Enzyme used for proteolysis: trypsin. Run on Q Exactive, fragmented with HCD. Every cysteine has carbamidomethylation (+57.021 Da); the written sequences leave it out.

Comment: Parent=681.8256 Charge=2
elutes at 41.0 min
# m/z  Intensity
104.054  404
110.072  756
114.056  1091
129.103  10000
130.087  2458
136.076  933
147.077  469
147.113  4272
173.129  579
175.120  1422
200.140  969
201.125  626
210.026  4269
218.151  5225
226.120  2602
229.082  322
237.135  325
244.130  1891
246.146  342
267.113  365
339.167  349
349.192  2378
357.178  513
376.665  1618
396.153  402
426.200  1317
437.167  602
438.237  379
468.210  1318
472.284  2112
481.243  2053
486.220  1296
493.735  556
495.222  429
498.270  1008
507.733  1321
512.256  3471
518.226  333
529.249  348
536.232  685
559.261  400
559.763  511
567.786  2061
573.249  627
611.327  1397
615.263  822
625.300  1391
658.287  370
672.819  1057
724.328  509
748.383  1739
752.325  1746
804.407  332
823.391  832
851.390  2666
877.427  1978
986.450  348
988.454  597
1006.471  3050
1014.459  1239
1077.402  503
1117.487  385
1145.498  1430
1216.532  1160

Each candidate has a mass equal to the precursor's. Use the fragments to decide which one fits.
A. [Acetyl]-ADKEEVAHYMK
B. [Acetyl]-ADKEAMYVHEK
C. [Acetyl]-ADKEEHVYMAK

Answer: C

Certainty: high
Fragment matches: 129.103 = y1-H2O; 218.151 = y2; 147.113 = y1; 512.256 = y4; 1006.471 = y8; 851.390 = b7; 130.087 = y1-NH3; 349.192 = y3; 567.786 = y9(2+); 877.427 = y7; 244.130 = internal-DK; 752.325 = b6; 748.383 = y6; 376.665 = b6(2+); 1145.498 = b9; 611.327 = y5; 625.300 = y10(2+); 507.733 = b8(2+); 468.210 = b4-H2O; 426.200 = b7(2+); 486.220 = b4; 1014.459 = b8; 1216.532 = b10; 114.056 = b1; 672.819 = precursor-H2O(2+); 200.140 = y2-H2O; 136.076 = imm Y; 615.263 = b5; 110.072 = imm H; 573.249 = b9(2+); 201.125 = y2-NH3; 988.454 = y8-H2O; 357.178 = b3; 724.328 = a6; 495.222 = internal-EEHV; 104.054 = imm M; 396.153 = internal-EEH; 339.167 = b3-H2O; 237.135 = internal-HV; 229.082 = b2